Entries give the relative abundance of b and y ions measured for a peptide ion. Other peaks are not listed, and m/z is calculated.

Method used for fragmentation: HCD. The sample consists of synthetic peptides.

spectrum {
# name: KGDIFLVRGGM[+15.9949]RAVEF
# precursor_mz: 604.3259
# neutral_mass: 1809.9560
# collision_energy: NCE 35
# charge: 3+
m/e                   relative abundance    annotation
166.0863              68                    y1
186.1237              16                    b2
295.1288              3                     y2
301.1506              18                    b3
414.2347              6                     b4
465.2820              4                     b8^2+
522.3035              11                    b10^2+
561.3031              4                     b5
569.2953              4                     y10^2+
595.8212              10                    b11^2+
621.3355              6                     y5
625.8373              13                    y11^2+
674.3872              6                     b6
699.3715              36                    y12^2+
755.9136              34                    y13^2+
813.4271              20                    y14^2+
841.9378              100                   y15^2+
882.4138              4                     y8
}

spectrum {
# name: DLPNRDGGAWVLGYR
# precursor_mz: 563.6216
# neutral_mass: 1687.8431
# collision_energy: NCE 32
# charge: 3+
m/e                   relative abundance    annotation
175.1190              6                     y1
229.1183              6                     b2
254.6475              1                     y4^2+
304.1818              1                     y5^2+
338.1823              2                     y2
395.2037              26                    y3
508.2878              46                    y4
541.7543              2                     b10^2+
591.2885              1                     b11^2+
596.3151              1                     b5
607.3562              24                    y5
625.3254              1                     y11^2+
682.3469              4                     y12^2+
711.3420              1                     b6
730.8733              100                   y13^2+
768.3635              1                     b7
793.4355              7                     y6
825.3849              3                     b8
896.4221              14                    b9
978.5156              2                     y9
1082.5013             8                     b10
1093.5425             1                     y10
1181.5698             2                     b11
}

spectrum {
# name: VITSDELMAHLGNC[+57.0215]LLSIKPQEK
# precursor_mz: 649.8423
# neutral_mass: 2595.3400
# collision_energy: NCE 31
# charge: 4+
m/e                   relative abundance    annotation
147.1128              7                     y1
213.1598              31                    b2
314.2074              3                     b3
415.2425              4                     y7^2+
471.7846              5                     y8^2+
501.2667              19                    y4
608.3419              3                     y10^2+
613.6587              3                     y16^3+
629.3617              11                    y5
693.8741              7                     y12^2+
694.3676              9                     y18^3+
732.7099              11                    y19^3+
742.4457              5                     y6
750.4161              6                     y13^2+
761.7206              24                    y20^3+
795.4031              100                   y21^3+
818.9456              13                    y14^2+
829.4778              21                    y7
833.0978              6                     y22^3+
854.4642              12                    y15^2+
919.9844              14                    y16^2+
942.5618              14                    y8
976.5264              8                     y17^2+
1041.0477             3                     y18^2+
1098.5612             5                     y19^2+
1142.0773             4                     y20^2+
}

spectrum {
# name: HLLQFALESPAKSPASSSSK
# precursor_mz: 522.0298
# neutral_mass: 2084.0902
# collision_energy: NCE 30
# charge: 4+
m/e                   relative abundance    annotation
147.1128              63                    y1
234.1448              6                     y2
246.6501              8                     b4^2+
251.1503              25                    b2
320.1843              11                    b5^2+
349.5208              11                    y11^3+
355.7029              26                    b6^2+
364.2343              12                    b3
439.7325              9                     y9^2+
492.2929              87                    b4
495.2409              18                    y5
523.7775              94                    y11^2+
566.2780              5                     y6
567.2935              100                   y12^2+
612.3230              16                    y18^3+
631.8148              55                    y13^2+
639.3613              70                    b5
663.3308              29                    y7
688.3568              84                    y14^2+
710.3984              57                    b6
723.8754              29                    y15^2+
750.3629              27                    y8
797.4096              12                    y16^2+
823.4825              15                    b7
878.4578              8                     y9
949.4949              10                    y10
952.5251              5                     b8
1046.5476             5                     y11
}

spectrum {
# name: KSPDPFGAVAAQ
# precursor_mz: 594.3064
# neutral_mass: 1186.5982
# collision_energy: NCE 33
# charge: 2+
m/e                   relative abundance    annotation
147.0764              100                   y1
216.1343              3                     b2
218.1135              47                    y2
289.1506              9                     y3
313.1870              1                     b3
336.6712              1                     b6^2+
365.1819              2                     b7^2+
388.2191              3                     y4
400.7005              10                    b8^2+
428.2140              9                     b4
450.2347              8                     b9^2+
459.2562              1                     y5
485.7533              6                     b10^2+
516.2776              1                     y6
521.2719              2                     b11^2+
525.2667              1                     b5
663.3461              1                     y7
729.3566              4                     b7
760.3988              2                     y8
800.3937              21                    b8
899.4622              19                    b9
970.4993              19                    b10
972.4785              1                     y10
1041.5364             14                    b11
}

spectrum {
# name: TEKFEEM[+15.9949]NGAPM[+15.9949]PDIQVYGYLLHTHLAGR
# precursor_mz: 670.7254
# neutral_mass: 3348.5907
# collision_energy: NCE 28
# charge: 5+
m/e                   relative abundance    annotation
175.1190              9                     y1
231.0975              15                    b2
232.1404              7                     y2
303.1775              12                    y3
396.2172              9                     y7^2+
416.2616              9                     y4
452.7592              9                     y8^2+
467.5860              8                     y12^3+
506.2609              4                     b4
509.3012              14                    y9^2+
513.2159              4                     b8^2+
541.7266              41                    b9^2+
543.2950              6                     y14^3+
553.3205              22                    y5
577.2451              14                    b10^2+
590.8329              8                     y10^2+
619.3320              67                    y16^3+
619.3436              67                    y11^2+
625.7715              3                     b11^2+
635.3035              8                     b5
651.6829              10                    y17^3+
654.3682              31                    y6
699.2892              10                    b12^2+
700.8753              100                   y12^2+
733.0456              25                    y19^3+
750.4095              59                    y13^2+
764.3461              7                     b6
791.4271              44                    y7
814.4388              24                    y14^2+
870.9808              16                    y15^2+
904.5112              19                    y8
928.4943              6                     y16^2+
977.0207              52                    y17^2+
1017.5952             8                     y9
1153.4830             16                    b10
1237.6801             7                     y11
1400.7433             6                     y12
1499.8118             4                     y13
}

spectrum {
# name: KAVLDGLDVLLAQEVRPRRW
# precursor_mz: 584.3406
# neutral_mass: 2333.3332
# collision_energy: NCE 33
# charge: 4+
m/e                   relative abundance    annotation
200.1394              7                     b2
205.0972              1                     y1
290.5121              3                     y6^3+
299.2078              8                     b3
307.6797              1                     y4^2+
349.2158              1                     b7^2+
361.1983              1                     y2
376.2125              1                     y8^3+
385.7303              1                     y5^2+
399.8915              2                     y9^3+
406.7292              3                     b8^2+
412.2918              5                     b4
435.2645              4                     y6^2+
437.5862              8                     y10^3+
456.2635              2                     b9^2+
475.2809              10                    y11^3+
499.7858              2                     y7^2+
508.3037              8                     y12^3+
512.8055              1                     b10^2+
527.3188              4                     b5
546.6460              6                     y13^3+
563.8151              7                     y8^2+
574.3367              1                     b16^3+
584.3402              100                   b6
584.3407              100                   y14^3+
599.3336              32                    y9^2+
603.3478              14                    y15^3+
614.3521              1                     y4
641.6901              16                    y16^3+
655.8757              42                    y10^2+
679.3848              27                    y17^3+
697.4243              4                     b7
712.4077              49                    y18^3+
712.4177              49                    y11^2+
736.0867              16                    y19^3+
761.9519              10                    y12^2+
812.4512              16                    b8
819.4653              16                    y13^2+
861.0015              1                     b16^2+
876.0074              2                     y14^2+
904.5181              9                     y15^2+
911.5197              9                     b9
962.0316              15                    y16^2+
1018.5736             8                     y17^2+
1024.6038             3                     b10
1068.1078             1                     y18^2+
}